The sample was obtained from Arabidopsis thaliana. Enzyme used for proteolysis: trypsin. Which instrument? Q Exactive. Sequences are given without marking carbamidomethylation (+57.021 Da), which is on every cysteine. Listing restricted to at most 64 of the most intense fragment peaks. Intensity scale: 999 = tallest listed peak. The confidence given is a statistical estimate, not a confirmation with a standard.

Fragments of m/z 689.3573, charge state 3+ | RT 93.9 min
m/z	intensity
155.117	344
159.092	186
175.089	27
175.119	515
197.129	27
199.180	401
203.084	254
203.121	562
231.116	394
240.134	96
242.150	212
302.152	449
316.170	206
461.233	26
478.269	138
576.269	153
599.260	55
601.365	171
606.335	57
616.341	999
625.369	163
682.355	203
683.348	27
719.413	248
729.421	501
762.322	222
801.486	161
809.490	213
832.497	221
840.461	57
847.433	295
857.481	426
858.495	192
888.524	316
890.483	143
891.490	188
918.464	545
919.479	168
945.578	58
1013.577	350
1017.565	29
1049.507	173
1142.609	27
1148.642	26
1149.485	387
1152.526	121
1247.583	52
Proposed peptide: RVDEISFAMESLSAELLR - 0.90
PTMs: none
Chemical formula: C89H148N24O30S
Mass error: -0.6 ppm
Matched intensity: 23%
Precursor neutral mass: 2065.050 Da
Order not fixed by the main ion series: R1-F7, L12-S13, A14-L17
Peak labels: 175.119 y1; 601.365 y5; 801.486 y7; 888.524 y8; 1017.565 y9; 847.433 b7; 918.464 b8; 1049.507 b9; 682.355 b6-H2O; 1247.583 b11-H2O; 683.348 parent-H2O 3+
Apparently also in the isolation window: VMAMLIIQSIMK (2+), giving 231.116 b2; 302.152 b3; 478.269 y4; 719.413 y6; 832.497 y7; 945.578 y8